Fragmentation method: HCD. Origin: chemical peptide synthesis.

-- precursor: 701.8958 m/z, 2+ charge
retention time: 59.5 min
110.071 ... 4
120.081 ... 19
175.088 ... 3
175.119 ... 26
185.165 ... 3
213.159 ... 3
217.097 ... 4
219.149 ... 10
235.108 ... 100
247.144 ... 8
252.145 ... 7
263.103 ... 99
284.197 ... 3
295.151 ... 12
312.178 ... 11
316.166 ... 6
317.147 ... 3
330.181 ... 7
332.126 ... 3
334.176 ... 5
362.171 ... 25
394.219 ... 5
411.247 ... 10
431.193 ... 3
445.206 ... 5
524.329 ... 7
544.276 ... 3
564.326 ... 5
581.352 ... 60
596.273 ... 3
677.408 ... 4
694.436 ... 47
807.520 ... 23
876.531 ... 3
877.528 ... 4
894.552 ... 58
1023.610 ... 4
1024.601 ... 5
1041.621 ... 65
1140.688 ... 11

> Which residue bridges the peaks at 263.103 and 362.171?
Difference 99.068, in line with valine (V) (residue mass 99.068).

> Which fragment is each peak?
175.12,y1
312.18,y2
411.25,y3
524.33,y4
581.35,y5
694.44,y6
807.52,y7
894.55,y8
1041.62,y9
1140.69,y10
263.10,b2
362.17,b3
596.27,b5
295.15,y2-NH3
394.22,y3-NH3
564.33,y5-NH3
677.41,y6-NH3
877.53,y8-NH3
1023.61,y9-H2O
1024.60,y9-NH3
235.11,a2
334.18,a3
185.17,LV-CO internal
213.16,LV internal
219.15,FV-CO internal
247.14,FV internal
284.20,LLG internal
110.07,immonium H
120.08,immonium F

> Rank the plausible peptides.
DFVFSLLGLVHR (high, 99%)

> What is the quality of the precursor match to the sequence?
The error is +0.1 ppm, given a calculated m/z of 701.8957.

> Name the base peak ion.
m/z 235.108: a2, the first 2 residues (DF), charge 1+, minus CO.

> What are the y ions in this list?
y1, y2, y3, y4, y5, y6, y7, y8, y9 and y10.

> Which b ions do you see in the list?
b2, b3 and b5.